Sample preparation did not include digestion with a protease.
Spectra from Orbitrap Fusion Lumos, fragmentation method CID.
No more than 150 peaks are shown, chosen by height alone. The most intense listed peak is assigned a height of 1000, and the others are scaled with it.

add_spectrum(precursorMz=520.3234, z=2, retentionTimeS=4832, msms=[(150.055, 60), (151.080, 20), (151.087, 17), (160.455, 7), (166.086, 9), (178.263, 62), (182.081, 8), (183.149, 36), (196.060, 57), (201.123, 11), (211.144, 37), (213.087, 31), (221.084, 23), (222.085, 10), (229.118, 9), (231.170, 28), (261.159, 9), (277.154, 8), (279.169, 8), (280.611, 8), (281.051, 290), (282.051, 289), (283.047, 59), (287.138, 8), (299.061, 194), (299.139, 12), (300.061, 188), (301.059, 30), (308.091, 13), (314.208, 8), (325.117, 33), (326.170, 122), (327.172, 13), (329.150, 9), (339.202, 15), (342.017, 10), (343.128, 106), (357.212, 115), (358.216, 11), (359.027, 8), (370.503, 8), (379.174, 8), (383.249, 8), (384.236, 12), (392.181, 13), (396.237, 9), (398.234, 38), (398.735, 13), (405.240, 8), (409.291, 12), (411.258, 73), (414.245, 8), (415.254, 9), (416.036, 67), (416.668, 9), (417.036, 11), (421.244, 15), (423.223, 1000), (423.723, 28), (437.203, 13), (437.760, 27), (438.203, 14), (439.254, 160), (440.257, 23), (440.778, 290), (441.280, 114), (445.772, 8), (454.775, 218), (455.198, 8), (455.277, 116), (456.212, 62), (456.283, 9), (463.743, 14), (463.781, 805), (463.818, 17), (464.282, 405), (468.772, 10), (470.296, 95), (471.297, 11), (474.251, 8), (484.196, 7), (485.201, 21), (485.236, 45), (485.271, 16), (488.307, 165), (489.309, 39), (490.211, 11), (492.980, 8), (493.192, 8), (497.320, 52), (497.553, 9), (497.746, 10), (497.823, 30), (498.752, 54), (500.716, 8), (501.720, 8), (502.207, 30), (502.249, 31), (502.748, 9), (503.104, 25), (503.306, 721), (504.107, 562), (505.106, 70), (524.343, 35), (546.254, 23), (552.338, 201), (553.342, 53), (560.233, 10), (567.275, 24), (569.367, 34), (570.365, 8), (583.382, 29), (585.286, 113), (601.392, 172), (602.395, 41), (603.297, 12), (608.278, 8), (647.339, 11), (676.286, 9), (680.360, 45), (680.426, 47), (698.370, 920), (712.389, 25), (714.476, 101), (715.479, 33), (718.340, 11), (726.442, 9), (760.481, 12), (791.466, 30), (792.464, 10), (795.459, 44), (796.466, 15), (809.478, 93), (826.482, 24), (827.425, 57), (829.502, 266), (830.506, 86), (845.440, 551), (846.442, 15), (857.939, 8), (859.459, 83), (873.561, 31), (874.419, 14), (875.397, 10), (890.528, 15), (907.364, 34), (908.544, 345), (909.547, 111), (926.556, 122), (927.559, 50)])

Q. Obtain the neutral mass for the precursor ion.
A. 1038.632 Da, where the mass equals 2 times (m/z − 1.00728).

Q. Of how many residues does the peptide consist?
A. 9 residues in total.

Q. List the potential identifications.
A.
1. LPDLIKEVL (almost certain)

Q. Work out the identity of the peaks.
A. {"231.170": "y2", "488.307": "y4", "601.392": "y5", "714.476": "y6", "829.502": "y7", "415.254": "y7++", "926.556": "y8", "463.781": "y8++", "211.144": "b2", "326.170": "b3", "439.254": "b4", "552.338": "b5", "809.478": "b7", "405.240": "b7++", "908.544": "b8", "454.775": "b8++", "470.296": "y4-H2O", "583.382": "y5-H2O", "421.244": "b4-H2O", "791.466": "b7-H2O", "396.237": "b7-H2O++", "890.528": "b8-H2O", "445.772": "b8-H2O++", "183.149": "a2", "411.258": "a4", "524.343": "a5", "339.202": "int. KEV-H2O", "357.212": "int. KEV", "327.172": "b3 isotope", "358.216": "int. KEV isotope", "440.257": "b4 isotope", "455.277": "b8++ isotope", "464.282": "y8++ isotope", "471.297": "y4-H2O isotope", "489.309": "y4 isotope", "553.342": "b5 isotope", "602.395": "y5 isotope", "715.479": "y6 isotope", "792.464": "b7-H2O isotope", "830.506": "y7 isotope", "909.547": "b8 isotope", "927.559": "y8 isotope"}